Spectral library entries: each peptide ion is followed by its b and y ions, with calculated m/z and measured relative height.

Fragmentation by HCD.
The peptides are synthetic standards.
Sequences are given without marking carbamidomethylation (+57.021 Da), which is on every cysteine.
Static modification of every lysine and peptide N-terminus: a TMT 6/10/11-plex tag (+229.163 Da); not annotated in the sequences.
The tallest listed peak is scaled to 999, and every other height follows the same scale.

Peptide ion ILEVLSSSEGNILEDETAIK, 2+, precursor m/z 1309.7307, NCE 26
343.254 230 b1
376.276 999 y1
456.338 190 b2
489.360 330 y2
560.397 140 y3
585.381 310 b3
661.445 170 y4
684.449 450 b4
790.487 380 y5
797.533 549 b5
884.565 290 b6
905.514 240 y6
971.597 160 b7
1034.557 130 y7
1058.630 90 b8
1147.641 260 y8
1187.672 250 b9
1244.694 60 b10
1260.725 90 y9
1358.736 80 b11
1431.789 140 y11
1471.821 130 b12
1560.832 40 y12
1584.905 60 b13
1647.864 50 y13
1734.896 40 y14
1821.928 70 y15

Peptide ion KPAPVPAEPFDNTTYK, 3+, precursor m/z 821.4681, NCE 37
294.218 120 b1^2
342.744 40 b2^2
376.276 400 y1
378.263 629 b3^2
426.789 190 b4^2
476.323 999 b5^2
524.850 50 b6^2
539.339 410 y2
560.368 310 b7^2
587.428 759 b1
607.816 70 y8^2
624.889 260 b8^2
640.387 380 y3
673.416 40 b9^2
684.481 40 b2
741.434 210 y4
755.518 250 b3
756.383 10 y11^2
804.464 20 b11^2
852.571 40 b4
855.477 260 y5
951.639 360 b5
970.504 220 y6
1117.573 100 y7
1119.729 50 b7
1214.625 290 y8
1248.772 120 b8
1343.668 20 y9
1414.705 20 y10
1511.758 60 y11

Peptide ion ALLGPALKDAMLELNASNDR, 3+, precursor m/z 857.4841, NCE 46
175.119 519 y1
290.146 90 y2
301.207 999 b1
404.189 30 y3
414.291 709 b2
491.221 60 y4
527.375 260 b3
562.258 70 y5
584.397 270 b4
611.918 20 b8^2
669.431 190 b9^2
676.301 60 y6
681.450 30 b5
704.950 100 b10^2
752.487 110 b6
770.470 80 b11^2
789.385 110 y7
827.012 30 b12^2
865.571 40 b7
891.534 30 b13^2
918.428 40 y8
994.028 10 y16^2
1031.512 40 y9
1162.552 30 y10
1233.589 130 y11
1348.616 30 y12

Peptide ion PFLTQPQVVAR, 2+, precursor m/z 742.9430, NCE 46
175.119 719 y1
246.156 130 y2
327.223 50 b1
345.224 110 y3
444.293 120 y4
474.291 999 b2
506.301 50 y9^2
572.352 40 y5
587.375 789 b3
669.404 480 y6
688.423 559 b4
797.463 100 y7
816.482 679 b5
898.510 160 y8
1011.595 100 y9
1041.593 70 b7
1140.661 20 b8
1158.663 80 y10
1310.767 60 b10